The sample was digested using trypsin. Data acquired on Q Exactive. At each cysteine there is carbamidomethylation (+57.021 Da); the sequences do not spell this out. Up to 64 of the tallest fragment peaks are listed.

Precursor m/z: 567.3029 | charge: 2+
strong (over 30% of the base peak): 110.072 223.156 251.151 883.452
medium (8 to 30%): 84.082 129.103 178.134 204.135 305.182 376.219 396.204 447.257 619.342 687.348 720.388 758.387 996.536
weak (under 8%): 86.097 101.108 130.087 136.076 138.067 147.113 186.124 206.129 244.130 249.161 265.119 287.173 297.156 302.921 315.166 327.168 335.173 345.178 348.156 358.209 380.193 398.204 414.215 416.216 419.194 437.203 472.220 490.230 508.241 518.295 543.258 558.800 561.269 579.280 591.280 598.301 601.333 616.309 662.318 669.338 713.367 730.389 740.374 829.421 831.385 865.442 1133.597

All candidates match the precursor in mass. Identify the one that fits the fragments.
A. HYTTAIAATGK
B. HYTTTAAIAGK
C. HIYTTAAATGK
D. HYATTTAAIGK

C, namely HIYTTAAATGK.

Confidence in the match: 0.99
Fragment ions: a2 = 223.156, imm(H) = 110.072, y9 = 883.452, b2 = 251.151, y3 = 305.182, y2 = 204.135, b3-H2O = 396.204, y4 = 376.219, y1-H2O = 129.103, y5 = 447.257, y10 = 996.536, b6 = 687.348, imm(K-NH3) = 84.082, y8 = 720.388, b7 = 758.387, y7 = 619.342, y1 = 147.113, parent = 1133.597, imm(L/I) = 86.097, y1-NH3 = 130.087, y6 = 518.295, y9-H2O = 865.442, b6-H2O = 669.338, y2-H2O = 186.124, y4-H2O = 358.209, b3 = 414.215, b5-H2O = 598.301, b8 = 829.421, imm(Y) = 136.076, TAA internal = 244.130, TTAA internal = 345.178, b7-H2O = 740.374, TAAA internal = 315.166, y3-H2O = 287.173, b5 = 616.309, b6-H2O 2+ = 335.173, YT internal = 265.119, YTTA internal = 437.203, a7 = 730.389, y7-H2O = 601.333, imm(K) = 101.108